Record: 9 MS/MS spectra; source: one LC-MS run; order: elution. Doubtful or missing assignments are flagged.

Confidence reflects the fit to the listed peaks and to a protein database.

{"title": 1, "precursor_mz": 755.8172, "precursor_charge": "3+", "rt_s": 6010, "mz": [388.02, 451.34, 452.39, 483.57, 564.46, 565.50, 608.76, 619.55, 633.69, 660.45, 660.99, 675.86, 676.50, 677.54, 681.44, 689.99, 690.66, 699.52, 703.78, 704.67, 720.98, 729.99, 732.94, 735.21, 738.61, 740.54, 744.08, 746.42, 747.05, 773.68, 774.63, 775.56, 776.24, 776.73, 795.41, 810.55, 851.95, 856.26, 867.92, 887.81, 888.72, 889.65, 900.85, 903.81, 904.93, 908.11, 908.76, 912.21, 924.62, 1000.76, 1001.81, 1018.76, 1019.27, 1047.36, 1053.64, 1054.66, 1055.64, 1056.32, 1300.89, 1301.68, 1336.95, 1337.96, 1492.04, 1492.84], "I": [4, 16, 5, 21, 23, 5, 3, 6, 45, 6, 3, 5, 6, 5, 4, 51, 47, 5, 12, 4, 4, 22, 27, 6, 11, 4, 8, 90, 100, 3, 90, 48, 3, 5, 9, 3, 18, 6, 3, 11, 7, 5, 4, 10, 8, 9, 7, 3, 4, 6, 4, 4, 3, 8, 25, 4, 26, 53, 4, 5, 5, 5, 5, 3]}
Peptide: [TMTpro]-LK[TMTpro]DNGELLPILK[TMTpro]
Confidence: almost certain, 99%
Chemical formula: C86[13C]21H184N18[15N]6O27
Mass error: +0.4 ppm
Bonds covered: 8 of 11
Taxon: Mus musculus
Measured neutral mass: 2264.430 Da
Specificity: one end was not made by the enzyme
Annotation: 388.02 y4²⁺, 451.34 y1, 452.39 y1 13C, 483.57 b3²⁺, 564.46 y2, 633.69 b6²⁺, 689.99 b7²⁺, 746.42 b8²⁺, 774.63 y4, 775.56 y4 13C, 795.41 b9²⁺, 851.95 b10²⁺, 887.81 y5, 888.72 y5 13C, 908.11 b11²⁺, 924.62 y11²⁺, 1000.76 y6, 1001.81 y6 13C, 1300.89 y9, 1492.04 b8

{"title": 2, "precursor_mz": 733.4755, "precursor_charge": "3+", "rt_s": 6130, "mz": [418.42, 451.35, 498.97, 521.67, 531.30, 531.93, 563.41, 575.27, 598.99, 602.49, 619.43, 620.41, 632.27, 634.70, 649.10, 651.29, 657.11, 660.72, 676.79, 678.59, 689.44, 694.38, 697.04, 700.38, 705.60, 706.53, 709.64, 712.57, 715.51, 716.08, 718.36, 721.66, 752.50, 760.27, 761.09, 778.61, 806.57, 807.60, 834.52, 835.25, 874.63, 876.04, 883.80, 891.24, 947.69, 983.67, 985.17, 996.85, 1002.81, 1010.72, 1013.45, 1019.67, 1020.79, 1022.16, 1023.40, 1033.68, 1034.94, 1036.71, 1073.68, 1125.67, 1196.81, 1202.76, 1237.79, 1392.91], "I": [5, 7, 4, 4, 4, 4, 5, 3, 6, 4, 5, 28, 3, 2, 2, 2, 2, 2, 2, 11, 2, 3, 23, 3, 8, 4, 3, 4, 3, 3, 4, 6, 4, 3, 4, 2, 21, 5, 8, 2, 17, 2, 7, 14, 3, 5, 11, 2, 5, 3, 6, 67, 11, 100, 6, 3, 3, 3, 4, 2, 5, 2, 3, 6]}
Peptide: [TMTpro]-LLFQPVAELK[TMTpro]K[TMTpro]
Confidence: almost certain, 99%
Chemical formula: C86[13C]21H179N17[15N]6O24
Mass error: +1.2 ppm
Bonds covered: 9 of 10
Taxon: Mus musculus
Measured neutral mass: 2197.405 Da
Specificity: one end was not made by the enzyme
Annotation: 418.42 b1, 451.35 y1, 598.99 y5²⁺, 678.59 b3, 697.04 y7²⁺, 761.09 y8²⁺, 806.57 b4, 807.60 b4 13C, 834.52 y9²⁺, 874.63 b10²⁺, 883.80 y2, 891.24 y10²⁺, 996.85 y3, 1002.81 b6, 1073.68 b7, 1196.81 y5, 1202.76 b8, 1392.91 y7

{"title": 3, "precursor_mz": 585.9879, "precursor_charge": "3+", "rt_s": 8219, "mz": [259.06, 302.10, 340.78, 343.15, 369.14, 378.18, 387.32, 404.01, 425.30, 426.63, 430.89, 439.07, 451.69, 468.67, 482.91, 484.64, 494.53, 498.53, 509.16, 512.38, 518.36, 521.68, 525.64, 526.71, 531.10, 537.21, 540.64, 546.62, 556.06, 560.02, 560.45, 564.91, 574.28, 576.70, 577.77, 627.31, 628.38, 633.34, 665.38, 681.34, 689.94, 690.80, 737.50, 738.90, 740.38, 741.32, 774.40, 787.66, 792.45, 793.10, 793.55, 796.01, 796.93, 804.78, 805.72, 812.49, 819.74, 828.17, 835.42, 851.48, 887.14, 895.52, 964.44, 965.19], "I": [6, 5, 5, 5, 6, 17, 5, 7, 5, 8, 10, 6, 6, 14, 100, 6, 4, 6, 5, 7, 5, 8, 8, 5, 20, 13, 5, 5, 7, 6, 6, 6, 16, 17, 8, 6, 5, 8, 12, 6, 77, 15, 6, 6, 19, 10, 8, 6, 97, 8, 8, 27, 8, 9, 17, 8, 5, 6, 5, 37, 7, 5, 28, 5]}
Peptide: [TMTpro]-LYVGNIPFGITEE
Confidence: highly likely, 90%
Chemical formula: C76[13C]7H127N15[15N]2O24
Mass error: +0.2 ppm
Bonds covered: 6 of 12
Taxon: Mus musculus
Measured neutral mass: 1754.942 Da
Specificity: one end was not made by the enzyme
Annotation: 259.06 y2-H2O, 378.18 y3, 482.91 b6²⁺, 689.94 b10²⁺, 737.50 b4, 740.38 b11²⁺, 792.45 y7, 796.01 b12-H2O²⁺, 804.78 b12²⁺, 851.48 b5, 964.44 b6

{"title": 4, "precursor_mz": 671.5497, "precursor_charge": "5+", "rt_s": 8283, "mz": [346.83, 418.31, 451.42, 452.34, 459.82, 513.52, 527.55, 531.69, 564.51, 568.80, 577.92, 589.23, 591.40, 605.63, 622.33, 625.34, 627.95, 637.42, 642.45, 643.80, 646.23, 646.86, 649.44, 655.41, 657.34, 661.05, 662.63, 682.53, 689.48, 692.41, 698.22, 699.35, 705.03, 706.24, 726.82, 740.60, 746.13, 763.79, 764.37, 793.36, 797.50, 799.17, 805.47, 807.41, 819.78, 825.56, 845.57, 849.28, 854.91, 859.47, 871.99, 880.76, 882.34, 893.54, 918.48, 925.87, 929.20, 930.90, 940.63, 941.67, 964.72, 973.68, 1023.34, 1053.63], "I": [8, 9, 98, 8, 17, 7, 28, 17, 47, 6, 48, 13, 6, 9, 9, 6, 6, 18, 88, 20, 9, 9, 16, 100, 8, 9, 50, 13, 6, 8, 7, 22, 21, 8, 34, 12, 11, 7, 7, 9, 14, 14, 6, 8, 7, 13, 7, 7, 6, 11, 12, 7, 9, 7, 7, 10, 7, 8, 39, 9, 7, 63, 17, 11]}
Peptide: [TMTpro]-ILMYDITNEESFNAVQDWSTQIK[TMTpro]
Confidence: almost certain, 99%
Chemical formula: C138[13C]14H235N31[15N]4O47S
Mass error: -0.8 ppm
Bonds covered: 15 of 22
Measured neutral mass: 3352.712 Da
Specificity: one end was not made by the enzyme
Annotation: 346.83 y3²⁺, 418.31 b1, 451.42 y1, 452.34 y1 13C, 513.52 b2-H2O, 564.51 y2, 577.92 b7²⁺, 591.40 y7²⁺, 655.41 y8²⁺, 662.63 b3, 705.03 y9²⁺, 740.60 y10²⁺, 797.50 y11²⁺, 825.56 b4, 871.99 b12-H2O²⁺, 880.76 y5, 929.20 b13-H2O²⁺, 940.63 b5, 941.67 b5 13C, 964.72 b14-H2O²⁺, 973.68 b14²⁺, 1023.34 b15²⁺, 1053.63 b6

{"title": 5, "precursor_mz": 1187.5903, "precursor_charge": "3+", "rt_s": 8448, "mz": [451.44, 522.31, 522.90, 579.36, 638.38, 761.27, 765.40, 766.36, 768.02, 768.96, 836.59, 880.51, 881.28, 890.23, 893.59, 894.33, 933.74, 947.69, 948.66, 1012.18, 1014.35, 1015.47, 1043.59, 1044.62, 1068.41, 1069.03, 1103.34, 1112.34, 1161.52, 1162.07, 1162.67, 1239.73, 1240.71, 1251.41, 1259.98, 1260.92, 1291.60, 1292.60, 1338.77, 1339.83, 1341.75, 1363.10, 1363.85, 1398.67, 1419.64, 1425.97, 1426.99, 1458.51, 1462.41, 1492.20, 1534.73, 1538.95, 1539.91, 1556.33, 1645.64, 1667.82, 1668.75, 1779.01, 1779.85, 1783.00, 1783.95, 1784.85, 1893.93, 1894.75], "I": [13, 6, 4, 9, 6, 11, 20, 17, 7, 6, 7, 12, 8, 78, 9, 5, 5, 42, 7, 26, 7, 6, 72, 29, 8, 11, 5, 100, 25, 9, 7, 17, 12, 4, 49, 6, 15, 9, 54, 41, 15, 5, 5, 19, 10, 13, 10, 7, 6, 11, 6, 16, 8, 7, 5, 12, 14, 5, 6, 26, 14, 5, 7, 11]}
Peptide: [TMTpro]-SFVQNYPVVSIEDPFDQD[Dehydrated]DWGAWQK[TMTpro]
Confidence: about even, 40%
Close rivals: [TMTpro]-SFVQNYPVVSIEDPFDQDD[Dehydrated]WGAWQK[TMTpro] (about even, 40%); [TMTpro]-SFVQNYPVVSIEDPFD[Dehydrated]QDDWGAWQK[TMTpro] (less likely, 5%); something unlisted (less likely, 15%)
Taxon: Mus musculus
Measured neutral mass: 3559.749 Da
Annotation (best match): 451.44 y1, 579.36 y2, 638.38 b3, 765.40 y3, 768.02 y10²⁺, 836.59 y4, 880.51 b5, 890.23 y12²⁺, 893.59 y5, 947.69 y13²⁺, 1012.18 y14²⁺, 1014.35 b15²⁺, 1043.59 b6, 1044.62 b6 13C, 1068.41 y15²⁺, 1112.34 y16²⁺, 1161.52 y17²⁺, 1239.73 b8, 1240.71 b8 13C, 1259.98 y19²⁺, 1291.60 y8, 1292.60 y8 13C, 1338.77 b9, 1339.83 b9 13C, 1363.10 b21²⁺, 1398.67 b22²⁺ or y21²⁺, 1419.64 y9, 1425.97 b10, 1426.99 b10 13C, 1462.41 y22²⁺, 1492.20 b23²⁺, 1534.73 y10, 1538.95 b11, 1539.91 b11 13C, 1667.82 b12, 1668.75 b12 13C, 1779.01 y12, 1779.85 y12 13C, 1783.00 b13, 1783.95 b13 13C, 1893.93 y13

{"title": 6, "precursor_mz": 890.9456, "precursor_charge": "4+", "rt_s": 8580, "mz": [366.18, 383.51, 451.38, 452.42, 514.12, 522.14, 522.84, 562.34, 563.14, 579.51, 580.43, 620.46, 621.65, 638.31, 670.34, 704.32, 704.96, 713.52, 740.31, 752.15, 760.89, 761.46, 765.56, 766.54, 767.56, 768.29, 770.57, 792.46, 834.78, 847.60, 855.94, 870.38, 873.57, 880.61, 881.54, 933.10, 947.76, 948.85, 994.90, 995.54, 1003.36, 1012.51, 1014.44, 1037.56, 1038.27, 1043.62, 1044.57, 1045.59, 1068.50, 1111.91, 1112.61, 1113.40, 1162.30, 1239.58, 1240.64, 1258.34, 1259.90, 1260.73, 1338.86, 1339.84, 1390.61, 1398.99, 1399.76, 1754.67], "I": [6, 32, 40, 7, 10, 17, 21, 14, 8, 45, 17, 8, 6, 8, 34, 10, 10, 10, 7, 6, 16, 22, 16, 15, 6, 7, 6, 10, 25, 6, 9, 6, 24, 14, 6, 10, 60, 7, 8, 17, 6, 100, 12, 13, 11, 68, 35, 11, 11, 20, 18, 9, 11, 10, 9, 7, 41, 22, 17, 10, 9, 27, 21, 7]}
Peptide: [TMTpro]-SFVQNYPVVSIEDPFDQD[Dehydrated]DWGAWQK[TMTpro]
Confidence: less likely, 25%
Close rivals: [TMTpro]-SFVQNYPVVSIEDPFD[Dehydrated]QDDWGAWQK[TMTpro] (less likely, 25%); [TMTpro]-SFVQNYPVVSIEDPFDQDD[Dehydrated]WGAWQK[TMTpro] (less likely, 25%); [TMTpro]-SFVQNYPVVSIED[Dehydrated]PFDQDDWGAWQK[TMTpro] (less likely, 10%); something unlisted (less likely, 15%)
Measured neutral mass: 3559.753 Da
Annotation (best match): 383.51 y3²⁺, 451.38 y1, 452.42 y1 13C, 579.51 y2, 580.43 y2 13C, 713.52 b10²⁺, 765.56 y3, 768.29 y10²⁺, 834.78 b12²⁺, 880.61 b5, 881.54 b5 13C, 947.76 y13²⁺, 1014.44 b15²⁺, 1043.62 b6, 1044.57 b6 13C, 1068.50 y15²⁺, 1259.90 y19²⁺, 1338.86 b9, 1339.84 b9 13C, 1398.99 b22²⁺

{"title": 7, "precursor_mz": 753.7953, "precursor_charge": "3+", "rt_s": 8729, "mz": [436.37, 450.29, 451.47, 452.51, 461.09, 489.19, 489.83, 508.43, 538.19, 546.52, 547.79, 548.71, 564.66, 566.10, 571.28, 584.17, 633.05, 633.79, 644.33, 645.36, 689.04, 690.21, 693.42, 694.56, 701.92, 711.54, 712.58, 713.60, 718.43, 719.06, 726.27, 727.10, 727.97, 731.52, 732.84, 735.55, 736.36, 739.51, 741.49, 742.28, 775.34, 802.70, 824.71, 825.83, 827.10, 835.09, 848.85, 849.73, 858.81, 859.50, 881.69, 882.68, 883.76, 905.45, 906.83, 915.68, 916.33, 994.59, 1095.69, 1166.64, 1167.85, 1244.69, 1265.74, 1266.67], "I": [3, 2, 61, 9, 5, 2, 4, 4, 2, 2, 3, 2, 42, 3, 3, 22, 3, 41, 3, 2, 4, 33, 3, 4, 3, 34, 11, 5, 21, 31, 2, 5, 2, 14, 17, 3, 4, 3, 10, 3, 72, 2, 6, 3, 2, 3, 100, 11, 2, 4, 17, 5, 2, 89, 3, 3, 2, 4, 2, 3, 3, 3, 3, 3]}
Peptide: [TMTpro]-AVQQPD[Dehydrated]GLAVLGIFLK[TMTpro]
Confidence: more likely than not, 80%
Close rivals: something unlisted (less likely, 20%)
Measured neutral mass: 2258.364 Da
Annotation: 451.47 y1, 452.51 y1 13C, 546.52 y2-H2O, 564.66 y2, 584.17 b9²⁺, 633.79 b10²⁺, 690.21 b11²⁺, 694.56 y3-NH3, 711.54 y3, 712.58 y3 13C, 718.43 b12²⁺, 731.52 b4, 775.34 b13²⁺, 824.71 y4, 825.83 y4 13C, 848.85 b14²⁺, 881.69 y5, 882.68 y5 13C, 905.45 b15²⁺, 1095.69 b8, 1265.74 b10

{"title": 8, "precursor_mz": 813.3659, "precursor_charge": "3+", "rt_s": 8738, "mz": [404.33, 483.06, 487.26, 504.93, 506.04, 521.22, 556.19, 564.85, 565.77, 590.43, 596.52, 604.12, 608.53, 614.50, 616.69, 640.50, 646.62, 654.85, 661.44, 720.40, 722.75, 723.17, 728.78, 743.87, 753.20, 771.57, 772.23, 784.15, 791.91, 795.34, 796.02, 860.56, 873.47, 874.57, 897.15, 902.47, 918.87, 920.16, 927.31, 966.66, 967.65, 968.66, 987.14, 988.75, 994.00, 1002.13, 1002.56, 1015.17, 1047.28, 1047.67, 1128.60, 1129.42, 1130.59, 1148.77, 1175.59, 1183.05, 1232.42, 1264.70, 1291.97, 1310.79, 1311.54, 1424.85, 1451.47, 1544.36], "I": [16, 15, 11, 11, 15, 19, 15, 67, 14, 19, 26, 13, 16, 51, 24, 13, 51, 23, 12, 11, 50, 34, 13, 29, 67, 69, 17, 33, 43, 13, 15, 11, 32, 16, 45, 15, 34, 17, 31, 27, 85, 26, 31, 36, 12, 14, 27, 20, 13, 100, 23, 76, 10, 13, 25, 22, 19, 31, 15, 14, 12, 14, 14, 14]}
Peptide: [TMTpro]-FSTMPFLYC[Carbamidomethyl]NPGDVC[Carbamidomethyl]YY
Confidence: almost certain, 99%
Chemical formula: C106[13C]7H157N21[15N]2O31S3
Mass error: +0.2 ppm
Bonds covered: 10 of 16
Taxon: Mus musculus
Measured neutral mass: 2437.076 Da
Specificity: one end was not made by the enzyme
Annotation: 487.26 y3-H2O, 604.12 y4, 640.50 b3, 646.62 b8²⁺, 771.57 b4, 860.56 b12²⁺, 873.47 y7, 874.57 y7 13C, 967.65 b14²⁺, 1047.67 b15²⁺, 1128.60 b7, 1129.42 b16²⁺

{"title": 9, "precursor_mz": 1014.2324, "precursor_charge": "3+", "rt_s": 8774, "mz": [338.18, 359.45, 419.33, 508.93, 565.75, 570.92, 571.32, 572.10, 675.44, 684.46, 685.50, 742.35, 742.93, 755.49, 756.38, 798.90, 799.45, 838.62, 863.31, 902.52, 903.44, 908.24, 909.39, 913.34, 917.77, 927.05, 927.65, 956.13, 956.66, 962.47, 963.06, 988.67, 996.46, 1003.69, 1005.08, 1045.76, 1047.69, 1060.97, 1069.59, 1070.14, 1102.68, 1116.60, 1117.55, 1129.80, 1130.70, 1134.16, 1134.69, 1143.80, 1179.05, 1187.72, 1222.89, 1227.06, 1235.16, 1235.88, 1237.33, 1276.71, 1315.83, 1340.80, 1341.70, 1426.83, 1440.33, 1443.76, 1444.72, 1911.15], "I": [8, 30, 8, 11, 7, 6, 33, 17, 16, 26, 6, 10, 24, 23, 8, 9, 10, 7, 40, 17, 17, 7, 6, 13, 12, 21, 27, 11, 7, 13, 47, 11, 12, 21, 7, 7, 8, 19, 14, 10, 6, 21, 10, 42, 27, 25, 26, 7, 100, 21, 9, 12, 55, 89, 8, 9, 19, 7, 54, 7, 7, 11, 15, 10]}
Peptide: [TMTpro]-RVDIEVLPQELQQALTFALPDPSR as its M+1 isotope
Confidence: highly likely, 90%
Close rivals: [TMTpro]-RVDIEVLPQ[Deamidated]ELQQALTFALPDPSR (less likely, 5%)
Chemical formula: C130[13C]7H224N34[15N]2O41
Bonds covered: 13 of 23
Taxon: Mus musculus
Measured neutral mass: 3039.675 Da (M+1 peak)
Annotation (best match): 338.18 b3²⁺, 359.45 y3, 508.93 b6²⁺, 565.75 b7²⁺, 571.32 y5, 675.44 b3, 684.46 y6, 685.50 y6 13C, 755.49 y7, 756.38 y7 13C, 863.31 b12²⁺, 902.52 y8, 927.05 b13²⁺, 956.13 y17²⁺, 962.47 b14²⁺, 988.67 a6, 1003.69 y9, 1060.97 b16-H2O²⁺, 1069.59 b16²⁺, 1116.60 y10, 1117.55 y10 13C, 1129.80 b7, 1130.70 b7 13C, 1134.16 b17-H2O²⁺, 1179.05 b18²⁺, 1187.72 y11, 1235.16 b19²⁺, 1315.83 y12, 1341.70 b21²⁺, 1426.83 y13-NH3, 1443.76 y13, 1911.15 y17

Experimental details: Sample from Mus musculus. Conditions of this sample: material: retina; mixed conditions: nine mouse strains at 4, 12 and 18 months, both sexes, plus pooled carrier channel. For digestion, trypsin was used. Peptides were fragmented with CID and the spectra were recorded on Orbitrap Eclipse. MS2 resolution: low (0.5 m/z tolerance).